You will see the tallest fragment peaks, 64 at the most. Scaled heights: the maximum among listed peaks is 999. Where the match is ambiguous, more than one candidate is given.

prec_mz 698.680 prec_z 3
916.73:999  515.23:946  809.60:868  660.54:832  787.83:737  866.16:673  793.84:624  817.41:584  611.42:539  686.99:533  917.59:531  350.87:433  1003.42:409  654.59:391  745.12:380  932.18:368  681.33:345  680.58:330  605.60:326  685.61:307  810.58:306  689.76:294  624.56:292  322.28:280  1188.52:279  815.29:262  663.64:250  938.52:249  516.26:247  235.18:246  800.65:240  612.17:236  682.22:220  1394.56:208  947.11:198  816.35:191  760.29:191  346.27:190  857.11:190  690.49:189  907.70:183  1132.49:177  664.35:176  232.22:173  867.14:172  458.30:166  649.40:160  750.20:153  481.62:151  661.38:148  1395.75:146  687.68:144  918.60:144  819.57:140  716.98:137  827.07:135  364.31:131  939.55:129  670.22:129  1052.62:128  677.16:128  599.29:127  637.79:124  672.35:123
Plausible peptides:
1) DFTLEQLREFDGKGPEGR	high
Chemical formula: C91H140N26O31 | Calculated mass: 2093.0178 Da | Explained intensity: 51% | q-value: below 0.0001 | Order not fixed by the main ion series: P15-E16, G17-R18
Annotation:
mz,ion
232.22,y2
235.18,a2
322.28,y6++
346.27,b3-H2O
350.87,y7++
364.31,b3
458.30,y4
481.62,y9++
515.23,y5
516.26,y5 isotope
611.42,y16+++
624.56,y11++
660.54,y17+++
681.33,y12++
745.12,y13++
809.60,y14++
815.29,y8
857.11,y15-H2O++
866.16,y15++
907.70,y16-H2O++
916.73,y16++
932.18,b16++
1003.42,b8
1132.49,b9
1394.56,b11
1395.75,b11 isotope

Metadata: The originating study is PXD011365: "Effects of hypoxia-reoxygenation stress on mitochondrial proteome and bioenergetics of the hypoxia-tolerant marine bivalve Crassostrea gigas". Derived from Magallana gigas. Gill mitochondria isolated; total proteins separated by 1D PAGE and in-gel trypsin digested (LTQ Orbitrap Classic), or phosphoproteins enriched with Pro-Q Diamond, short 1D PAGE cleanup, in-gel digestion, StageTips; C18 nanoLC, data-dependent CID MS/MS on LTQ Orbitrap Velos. Cleavage enzyme: trypsin. Fragment masses are of low resolution, good to about 0.5 m/z.